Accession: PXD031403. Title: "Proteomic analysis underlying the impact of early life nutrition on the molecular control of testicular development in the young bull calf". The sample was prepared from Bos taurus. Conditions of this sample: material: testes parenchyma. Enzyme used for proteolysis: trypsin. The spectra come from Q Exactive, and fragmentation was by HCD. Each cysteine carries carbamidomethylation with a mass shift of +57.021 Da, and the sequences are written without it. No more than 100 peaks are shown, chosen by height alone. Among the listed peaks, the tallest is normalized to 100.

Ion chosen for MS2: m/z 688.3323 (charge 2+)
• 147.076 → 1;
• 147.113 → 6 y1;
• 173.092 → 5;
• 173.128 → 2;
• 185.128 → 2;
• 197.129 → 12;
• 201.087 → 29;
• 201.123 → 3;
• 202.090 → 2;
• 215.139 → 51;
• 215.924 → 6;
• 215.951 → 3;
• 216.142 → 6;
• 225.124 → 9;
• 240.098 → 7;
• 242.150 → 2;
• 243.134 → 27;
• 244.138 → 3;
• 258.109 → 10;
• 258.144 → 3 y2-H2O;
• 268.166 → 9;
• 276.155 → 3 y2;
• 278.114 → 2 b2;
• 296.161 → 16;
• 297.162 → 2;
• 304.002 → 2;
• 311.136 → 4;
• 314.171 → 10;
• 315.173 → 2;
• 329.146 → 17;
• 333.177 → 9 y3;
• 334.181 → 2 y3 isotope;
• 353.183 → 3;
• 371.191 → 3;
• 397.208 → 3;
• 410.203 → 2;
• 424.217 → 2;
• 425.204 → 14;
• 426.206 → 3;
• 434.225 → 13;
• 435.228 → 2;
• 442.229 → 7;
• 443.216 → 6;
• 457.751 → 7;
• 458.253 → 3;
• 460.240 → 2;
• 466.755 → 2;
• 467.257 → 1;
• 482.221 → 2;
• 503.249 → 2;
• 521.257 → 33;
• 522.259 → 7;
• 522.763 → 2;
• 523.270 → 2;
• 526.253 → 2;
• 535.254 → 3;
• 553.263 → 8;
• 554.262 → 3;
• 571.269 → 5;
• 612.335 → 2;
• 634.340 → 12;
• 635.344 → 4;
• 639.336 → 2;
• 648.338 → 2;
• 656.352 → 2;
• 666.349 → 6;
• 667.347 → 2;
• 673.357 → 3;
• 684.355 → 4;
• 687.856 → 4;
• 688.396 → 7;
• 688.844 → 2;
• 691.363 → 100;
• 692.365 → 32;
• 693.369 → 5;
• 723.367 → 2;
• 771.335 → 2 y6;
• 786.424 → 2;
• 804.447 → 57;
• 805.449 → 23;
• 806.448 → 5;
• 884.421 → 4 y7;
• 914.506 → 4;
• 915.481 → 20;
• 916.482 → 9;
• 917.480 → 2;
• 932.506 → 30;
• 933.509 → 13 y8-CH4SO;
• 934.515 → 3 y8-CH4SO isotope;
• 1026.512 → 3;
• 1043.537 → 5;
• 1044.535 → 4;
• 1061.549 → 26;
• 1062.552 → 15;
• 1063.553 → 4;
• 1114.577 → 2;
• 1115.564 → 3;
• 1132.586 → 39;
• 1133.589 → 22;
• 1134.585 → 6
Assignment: YNTILQM(+15.99)YGEK, 90%
Molecular formula: C61H94N14O20S
Theoretical neutral mass: 1374.6490 Da
Explained intensity: 5%
Source protein: TATA element modulatory factor 1 (TMF1, F1MUW6)
Taxon: Bos taurus
Precursor neutral mass: 1374.650 Da
Probable second peptide in the scan: ELAEQLGLSTGEK/2 at m/z 687.86, with 243.134 is b2, 314.171 is b3, 434.225 is y4, 443.216 is b4, 521.257 is y5, 571.269 is b5, 634.340 is y6, 684.355 is b6, 691.363 is y7, 804.447 is y8, 932.506 is y9, 1061.549 is y10, 1132.586 is y11